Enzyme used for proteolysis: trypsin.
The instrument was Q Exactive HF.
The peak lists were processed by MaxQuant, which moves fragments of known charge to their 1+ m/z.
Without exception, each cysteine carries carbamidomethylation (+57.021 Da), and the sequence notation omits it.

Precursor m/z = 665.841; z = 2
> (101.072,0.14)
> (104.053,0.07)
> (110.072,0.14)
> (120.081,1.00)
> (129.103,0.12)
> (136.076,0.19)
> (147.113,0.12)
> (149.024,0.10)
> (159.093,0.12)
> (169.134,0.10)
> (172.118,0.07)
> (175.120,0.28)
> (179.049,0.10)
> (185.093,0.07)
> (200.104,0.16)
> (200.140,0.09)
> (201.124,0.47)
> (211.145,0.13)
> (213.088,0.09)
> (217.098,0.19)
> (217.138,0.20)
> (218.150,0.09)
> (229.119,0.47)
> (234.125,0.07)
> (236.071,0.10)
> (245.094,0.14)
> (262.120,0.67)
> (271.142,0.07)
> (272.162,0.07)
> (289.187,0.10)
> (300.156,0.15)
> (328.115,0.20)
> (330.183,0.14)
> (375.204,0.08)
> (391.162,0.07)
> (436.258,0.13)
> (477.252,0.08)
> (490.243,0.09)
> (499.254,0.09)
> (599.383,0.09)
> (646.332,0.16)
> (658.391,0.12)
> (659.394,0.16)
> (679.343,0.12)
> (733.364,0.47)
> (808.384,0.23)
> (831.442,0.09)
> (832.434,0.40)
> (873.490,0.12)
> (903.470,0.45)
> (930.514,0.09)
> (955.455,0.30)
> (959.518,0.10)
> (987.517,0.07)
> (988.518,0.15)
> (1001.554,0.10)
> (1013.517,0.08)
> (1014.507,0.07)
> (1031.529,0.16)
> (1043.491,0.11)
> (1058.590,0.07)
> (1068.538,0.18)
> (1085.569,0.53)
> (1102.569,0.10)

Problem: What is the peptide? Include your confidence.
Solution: DLAQAVSGVWER
Conf.: very high, 99%
Runners-up: none close

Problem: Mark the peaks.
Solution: 175.120 is y(1); 490.243 is y(3); 646.332 is y(5); 733.364 is y(6); 832.434 is y(7); 903.470 is y(8); 1031.529 is y(9); 1102.569 is y(10); 229.119 is b(2); 300.156 is b(3); 499.254 is b(5); 1013.517 is y(9)-18; 1014.507 is y(9)-17; 201.124 is a(2); 272.162 is a(3); 271.142 is int AQA; 101.072 is immonium Q; 159.093 is immonium W

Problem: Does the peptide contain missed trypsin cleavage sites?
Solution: None.

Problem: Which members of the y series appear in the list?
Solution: y1, y3, y5, y6, y7, y8, y9 and y10.

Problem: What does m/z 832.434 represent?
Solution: It is y(7) at m/z 832.434: the last 7 residues (VSGVWER), charge 1+.